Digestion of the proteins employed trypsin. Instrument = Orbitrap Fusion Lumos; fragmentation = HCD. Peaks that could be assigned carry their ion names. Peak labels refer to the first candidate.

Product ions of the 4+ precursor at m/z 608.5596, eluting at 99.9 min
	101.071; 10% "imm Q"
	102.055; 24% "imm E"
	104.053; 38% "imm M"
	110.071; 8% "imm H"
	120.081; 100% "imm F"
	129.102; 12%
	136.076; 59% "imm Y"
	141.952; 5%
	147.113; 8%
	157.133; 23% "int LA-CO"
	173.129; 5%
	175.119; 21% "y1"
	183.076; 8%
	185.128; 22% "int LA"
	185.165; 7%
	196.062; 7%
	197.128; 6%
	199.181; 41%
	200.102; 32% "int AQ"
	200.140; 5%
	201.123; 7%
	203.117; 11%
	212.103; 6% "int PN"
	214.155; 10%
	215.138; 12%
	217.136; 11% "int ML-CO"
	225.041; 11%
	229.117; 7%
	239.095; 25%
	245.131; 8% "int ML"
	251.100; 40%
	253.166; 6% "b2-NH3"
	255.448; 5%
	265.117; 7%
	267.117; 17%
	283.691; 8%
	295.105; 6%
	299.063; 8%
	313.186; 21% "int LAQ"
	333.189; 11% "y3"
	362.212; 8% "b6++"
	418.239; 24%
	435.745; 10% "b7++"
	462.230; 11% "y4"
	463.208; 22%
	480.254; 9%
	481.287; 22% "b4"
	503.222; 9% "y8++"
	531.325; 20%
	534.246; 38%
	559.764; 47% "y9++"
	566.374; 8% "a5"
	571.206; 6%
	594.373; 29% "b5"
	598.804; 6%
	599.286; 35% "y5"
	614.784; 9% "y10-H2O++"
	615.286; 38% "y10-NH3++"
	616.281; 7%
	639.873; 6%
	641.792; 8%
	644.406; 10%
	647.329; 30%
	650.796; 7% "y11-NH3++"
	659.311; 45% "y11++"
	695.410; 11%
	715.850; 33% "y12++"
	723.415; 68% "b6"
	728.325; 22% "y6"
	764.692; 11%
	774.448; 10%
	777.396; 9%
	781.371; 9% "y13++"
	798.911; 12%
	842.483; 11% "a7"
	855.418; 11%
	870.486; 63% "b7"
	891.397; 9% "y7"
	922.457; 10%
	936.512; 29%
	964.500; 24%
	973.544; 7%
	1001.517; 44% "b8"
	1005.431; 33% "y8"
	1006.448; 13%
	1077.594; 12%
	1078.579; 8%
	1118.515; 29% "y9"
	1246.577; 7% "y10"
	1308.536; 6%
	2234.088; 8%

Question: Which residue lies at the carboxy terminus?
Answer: It is arginine (R).

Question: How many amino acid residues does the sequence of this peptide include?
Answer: Number of residues: 20.

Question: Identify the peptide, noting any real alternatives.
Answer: LRPNLEFMLAQLNYEHETGR [99%]
Likely interfering peptide: LIEALSHEAIVLAAC[+57.0215]GR, charge 3, m/z 608.33; its peaks: 463.208 [y4] | 534.246 [y5] | 647.329 [y6] | 1077.594 [b10]